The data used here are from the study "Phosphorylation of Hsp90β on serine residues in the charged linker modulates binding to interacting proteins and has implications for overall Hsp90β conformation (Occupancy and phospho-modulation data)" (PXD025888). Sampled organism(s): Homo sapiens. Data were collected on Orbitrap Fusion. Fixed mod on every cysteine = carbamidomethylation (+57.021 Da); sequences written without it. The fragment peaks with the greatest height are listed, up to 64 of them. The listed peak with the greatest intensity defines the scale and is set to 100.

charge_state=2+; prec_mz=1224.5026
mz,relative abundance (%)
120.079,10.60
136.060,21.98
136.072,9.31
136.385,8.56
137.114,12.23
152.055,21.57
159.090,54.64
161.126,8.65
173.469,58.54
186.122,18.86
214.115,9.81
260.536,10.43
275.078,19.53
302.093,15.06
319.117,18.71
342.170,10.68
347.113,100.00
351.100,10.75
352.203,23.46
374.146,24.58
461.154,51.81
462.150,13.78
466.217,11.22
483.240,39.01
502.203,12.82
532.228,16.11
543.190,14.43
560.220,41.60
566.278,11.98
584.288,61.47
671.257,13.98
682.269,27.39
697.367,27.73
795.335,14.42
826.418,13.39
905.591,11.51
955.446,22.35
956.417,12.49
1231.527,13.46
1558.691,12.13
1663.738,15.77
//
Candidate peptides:
1. WCNVQSTQDEFEELTMS[Phospho]QK[Label:13C(6)15N(2)]: confident, 99%
PTMs: phosphorylation on S17 and a heavy SILAC label on K19
Share of listed intensity explained: 71%
Species: Homo sapiens
Measured neutral mass: 2446.991 Da
Peak assignments: b2 347.113, y5-H3PO4 584.288, imm. W 159.090, b3 461.154, b4 560.220, y4-H3PO4 483.240, y6-H3PO4 697.367, y5 682.269, int. CNV 374.146, y3-H3PO4 352.203, y8-H3PO4 955.446, int. CN 275.078, int. NV-CO 186.122, a2 319.117, a4 532.228, b4-NH3 543.190, b5-NH3 671.257, b3 13C 462.150, y7-H3PO4 826.418, int. CNVQ 502.203, y1-H2O 137.114, int. NVQ 342.170, imm. F 120.079, int. NV 214.115